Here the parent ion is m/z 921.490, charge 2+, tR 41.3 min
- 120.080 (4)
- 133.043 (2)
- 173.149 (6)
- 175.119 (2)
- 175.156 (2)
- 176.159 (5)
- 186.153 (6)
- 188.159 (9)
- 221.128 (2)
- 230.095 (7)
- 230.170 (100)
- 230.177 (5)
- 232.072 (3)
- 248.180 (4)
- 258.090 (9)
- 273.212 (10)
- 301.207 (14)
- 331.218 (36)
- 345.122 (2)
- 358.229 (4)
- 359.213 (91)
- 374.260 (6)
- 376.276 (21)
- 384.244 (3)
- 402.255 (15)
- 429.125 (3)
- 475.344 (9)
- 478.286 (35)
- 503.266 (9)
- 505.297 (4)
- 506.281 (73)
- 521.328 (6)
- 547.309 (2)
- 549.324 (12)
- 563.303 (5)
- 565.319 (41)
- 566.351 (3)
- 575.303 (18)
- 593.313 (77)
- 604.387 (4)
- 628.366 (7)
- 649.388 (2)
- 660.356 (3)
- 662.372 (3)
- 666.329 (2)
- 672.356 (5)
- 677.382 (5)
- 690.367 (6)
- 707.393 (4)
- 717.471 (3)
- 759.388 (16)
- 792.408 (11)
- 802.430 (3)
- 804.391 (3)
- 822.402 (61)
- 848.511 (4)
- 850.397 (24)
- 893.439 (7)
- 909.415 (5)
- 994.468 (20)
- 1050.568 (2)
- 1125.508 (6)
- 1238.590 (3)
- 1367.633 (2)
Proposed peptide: (tmt)-ATFQDSDMLEVK(tmt)
How sure: 0.99
Modifications: a TMT 6/10/11-plex tag on the N-terminus and a TMT 6/10/11-plex tag on K12; Calculated mass: 1840.9646 Da; Backbone bonds with an ion: 10 of 11; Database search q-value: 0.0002; Measured neutral mass: 1840.965 Da
Peaks accounted for:
120.080	immonium F
230.170	cleaved tag
273.212	a1
301.207	b1
374.260	a2
376.276	y1
384.244	b2-H2O
402.255	b2
475.344	y2
521.328	a3
549.324	b3
604.387	y3
649.388	a4
660.356	b4-NH3
677.382	b4
717.471	y4
792.408	b5
848.511	y5
994.468	b7
1050.568	y7
1125.508	b8
1238.590	b9
1367.633	b10

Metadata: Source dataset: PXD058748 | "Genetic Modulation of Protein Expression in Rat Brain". The biological source of the sample is Rattus norvegicus. Sample details: material: whole brain. The protease used was trypsin. Instrument: Orbitrap Fusion; fragmentation: HCD.